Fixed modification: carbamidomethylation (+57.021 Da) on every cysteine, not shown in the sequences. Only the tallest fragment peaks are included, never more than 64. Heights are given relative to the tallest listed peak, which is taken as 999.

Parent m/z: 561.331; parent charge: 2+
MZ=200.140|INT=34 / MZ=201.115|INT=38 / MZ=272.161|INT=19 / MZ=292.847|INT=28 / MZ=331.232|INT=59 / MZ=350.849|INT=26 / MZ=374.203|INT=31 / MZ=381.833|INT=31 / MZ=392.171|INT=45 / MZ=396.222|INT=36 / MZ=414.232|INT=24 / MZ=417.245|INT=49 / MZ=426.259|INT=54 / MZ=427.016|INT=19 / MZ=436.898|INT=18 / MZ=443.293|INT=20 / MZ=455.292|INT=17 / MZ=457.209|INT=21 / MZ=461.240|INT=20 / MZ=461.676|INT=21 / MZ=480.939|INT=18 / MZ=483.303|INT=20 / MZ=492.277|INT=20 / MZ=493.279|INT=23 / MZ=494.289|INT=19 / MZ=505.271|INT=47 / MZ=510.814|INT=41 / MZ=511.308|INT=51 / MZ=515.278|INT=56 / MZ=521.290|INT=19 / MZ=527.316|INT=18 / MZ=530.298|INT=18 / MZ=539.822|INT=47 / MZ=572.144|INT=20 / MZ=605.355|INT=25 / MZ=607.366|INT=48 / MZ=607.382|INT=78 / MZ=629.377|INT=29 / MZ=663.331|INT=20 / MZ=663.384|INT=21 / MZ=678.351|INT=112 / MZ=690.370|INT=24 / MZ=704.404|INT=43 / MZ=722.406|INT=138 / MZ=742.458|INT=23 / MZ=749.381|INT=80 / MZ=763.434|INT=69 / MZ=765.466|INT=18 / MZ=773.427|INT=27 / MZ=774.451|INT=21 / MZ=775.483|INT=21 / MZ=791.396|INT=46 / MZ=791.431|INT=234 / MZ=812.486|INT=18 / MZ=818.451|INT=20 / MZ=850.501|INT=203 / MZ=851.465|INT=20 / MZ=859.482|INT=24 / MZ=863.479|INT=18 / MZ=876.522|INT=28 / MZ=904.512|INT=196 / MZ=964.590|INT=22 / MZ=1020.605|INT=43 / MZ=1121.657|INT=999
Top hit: TGLKDYLIAK
Posterior probability: 99%
Mods: none; Theoretical neutral mass: 1120.6492 Da; Matched intensity: 67%; Bonds covered: 7 of 9; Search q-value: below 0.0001; Organism: Caulobacter vibrioides; Order taken from the database: G2-L3, A9-K10
Matched peaks:
MZ=200.140|INT=34 "y2-H2O" / MZ=201.115|INT=38 "n/a" / MZ=272.161|INT=19 "b3" / MZ=292.847|INT=28 "n/a" / MZ=331.232|INT=59 "y3" / MZ=350.849|INT=26 "n/a" / MZ=374.203|INT=31 "n/a" / MZ=381.833|INT=31 "n/a" / MZ=392.171|INT=45 "n/a" / MZ=396.222|INT=36 "b7 2+" / MZ=414.232|INT=24 "internal GLKD" / MZ=417.245|INT=49 "y7-NH3 2+" / MZ=426.259|INT=54 "n/a" / MZ=427.016|INT=19 "n/a" / MZ=436.898|INT=18 "n/a" / MZ=443.293|INT=20 "n/a" / MZ=455.292|INT=17 "n/a" / MZ=457.209|INT=21 "n/a" / MZ=461.240|INT=20 "n/a" / MZ=461.676|INT=21 "n/a" / MZ=480.939|INT=18 "n/a" / MZ=483.303|INT=20 "n/a" / MZ=492.277|INT=20 "n/a" / MZ=493.279|INT=23 "n/a" / MZ=494.289|INT=19 "n/a" / MZ=505.271|INT=47 "n/a" / MZ=510.814|INT=41 "y9 2+" / MZ=511.308|INT=51 "n/a" / MZ=515.278|INT=56 "b5" / MZ=521.290|INT=19 "n/a" / MZ=527.316|INT=18 "n/a" / MZ=530.298|INT=18 "n/a" / MZ=539.822|INT=47 "n/a" / MZ=572.144|INT=20 "n/a" / MZ=605.355|INT=25 "n/a" / MZ=607.366|INT=48 "n/a" / MZ=607.382|INT=78 "y5" / MZ=629.377|INT=29 "n/a" / MZ=663.331|INT=20 "n/a" / MZ=663.384|INT=21 "n/a" / MZ=678.351|INT=112 "b6" / MZ=690.370|INT=24 "n/a" / MZ=704.404|INT=43 "y6-H2O" / MZ=722.406|INT=138 "y6" / MZ=742.458|INT=23 "n/a" / MZ=749.381|INT=80 "n/a" / MZ=763.434|INT=69 "a7" / MZ=765.466|INT=18 "n/a" / MZ=773.427|INT=27 "b7-H2O" / MZ=774.451|INT=21 "n/a" / MZ=775.483|INT=21 "n/a" / MZ=791.396|INT=46 "n/a" / MZ=791.431|INT=234 "b7" / MZ=812.486|INT=18 "n/a" / MZ=818.451|INT=20 "n/a" / MZ=850.501|INT=203 "y7" / MZ=851.465|INT=20 "n/a" / MZ=859.482|INT=24 "n/a" / MZ=863.479|INT=18 "n/a" / MZ=876.522|INT=28 "a8" / MZ=904.512|INT=196 "b8" / MZ=964.590|INT=22 "n/a" / MZ=1020.605|INT=43 "y9" / MZ=1121.657|INT=999 "p"

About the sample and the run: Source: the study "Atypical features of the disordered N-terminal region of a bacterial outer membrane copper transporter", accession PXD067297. The sample analysed here came from Caulobacter vibrioides NA1000. Experimental condition: strain: NA1000; medium: PYE. Protease for the digest: trypsin. Note that the instrument was timsTOF Pro.